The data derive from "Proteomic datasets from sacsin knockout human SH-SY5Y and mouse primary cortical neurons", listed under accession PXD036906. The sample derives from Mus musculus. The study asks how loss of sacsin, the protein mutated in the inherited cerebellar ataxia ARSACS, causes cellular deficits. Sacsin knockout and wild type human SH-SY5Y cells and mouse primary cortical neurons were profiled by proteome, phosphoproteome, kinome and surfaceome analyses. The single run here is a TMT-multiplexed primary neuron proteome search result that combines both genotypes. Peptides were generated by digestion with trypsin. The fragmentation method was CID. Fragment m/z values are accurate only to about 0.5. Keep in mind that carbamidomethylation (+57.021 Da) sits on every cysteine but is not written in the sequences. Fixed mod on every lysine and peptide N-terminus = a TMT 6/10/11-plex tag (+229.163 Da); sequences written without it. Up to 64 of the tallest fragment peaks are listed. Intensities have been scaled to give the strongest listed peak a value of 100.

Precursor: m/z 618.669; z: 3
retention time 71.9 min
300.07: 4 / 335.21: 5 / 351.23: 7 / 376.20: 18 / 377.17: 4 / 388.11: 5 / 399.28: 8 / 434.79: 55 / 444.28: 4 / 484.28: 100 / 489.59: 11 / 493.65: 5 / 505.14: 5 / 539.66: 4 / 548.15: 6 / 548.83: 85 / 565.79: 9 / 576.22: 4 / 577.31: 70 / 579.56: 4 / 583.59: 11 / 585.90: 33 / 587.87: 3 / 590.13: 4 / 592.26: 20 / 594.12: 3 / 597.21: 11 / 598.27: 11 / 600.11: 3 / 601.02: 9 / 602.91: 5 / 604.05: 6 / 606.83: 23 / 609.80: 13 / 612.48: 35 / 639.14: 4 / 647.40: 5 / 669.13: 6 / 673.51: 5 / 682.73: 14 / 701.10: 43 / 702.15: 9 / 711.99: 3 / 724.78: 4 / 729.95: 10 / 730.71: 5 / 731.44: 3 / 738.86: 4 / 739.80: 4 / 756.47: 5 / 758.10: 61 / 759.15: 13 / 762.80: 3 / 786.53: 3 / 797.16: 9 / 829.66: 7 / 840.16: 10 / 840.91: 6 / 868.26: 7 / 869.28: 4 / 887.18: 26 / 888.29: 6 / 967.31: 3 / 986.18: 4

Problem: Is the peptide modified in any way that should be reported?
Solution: No, nothing to report.

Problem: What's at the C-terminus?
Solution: Arginine, symbol R.

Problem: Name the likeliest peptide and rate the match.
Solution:
#1 GTPLAQAVEGPSENVR, probability 99%

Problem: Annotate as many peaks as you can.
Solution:
604.05,y5
701.10,y6
758.10,y7
887.18,y8
986.18,y9
493.65,y9 2+
598.27,b4
797.16,b6
868.26,b7
967.31,b8
484.28,b8 2+
548.83,b9 2+
577.31,b10 2+
840.16,b15 2+ or a7
612.48,parent-H2O 3+
702.15,y6 isotope
759.15,y7 isotope
869.28,b7 isotope
888.29,y8 isotope

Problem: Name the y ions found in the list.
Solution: y5, y6, y7, y8 and y9.

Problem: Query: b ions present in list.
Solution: b4, b6, b7, b8, b9 and b10.